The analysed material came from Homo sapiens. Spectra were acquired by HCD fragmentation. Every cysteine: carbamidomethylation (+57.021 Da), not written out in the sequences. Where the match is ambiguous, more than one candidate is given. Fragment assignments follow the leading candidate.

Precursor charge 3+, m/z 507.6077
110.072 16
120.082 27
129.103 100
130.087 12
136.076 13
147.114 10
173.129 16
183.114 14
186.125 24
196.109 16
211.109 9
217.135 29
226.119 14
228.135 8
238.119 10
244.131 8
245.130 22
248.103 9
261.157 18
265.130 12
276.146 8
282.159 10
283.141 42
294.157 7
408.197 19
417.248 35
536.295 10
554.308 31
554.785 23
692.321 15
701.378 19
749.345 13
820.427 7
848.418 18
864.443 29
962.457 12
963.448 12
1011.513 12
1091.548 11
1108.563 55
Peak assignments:
| m/z | ion |
|---|---|
| 129.10 | y1-H2O |
| 1108.56 | y9 |
| 417.25 | y4 |
| 554.31 | y5 |
| 864.44 | y7 |
| 217.14 | internal PF-CO |
| 120.08 | imm F |
| 186.13 | internal GK |
| 554.79 | y9^2+ |
| 245.13 | internal PF |
| 701.38 | y6 |
| 408.20 | internal PFY |
| 261.16 | y2 |
| 110.07 | imm H |
| 692.32 | internal PFYFH |
| 749.35 | internal PFYFHG |
| 136.08 | imm Y |
| 1011.51 | y8 |
| 130.09 | y1-NH3 |
| 147.11 | y1 |
| 211.11 | b2-NH3 |
| 244.13 | y2-NH3 |
| 228.14 | b2 |
| 294.16 | internal HGV |
Possible sequences:
1) INGKPFYFHGVNK	99%
Mods: none
Explained intensity: 72%
Cleavages seen: 9 of 12
Observed mass: 1519.801 Da
Order taken from the database: I1-N2, G3-K4, G10-V11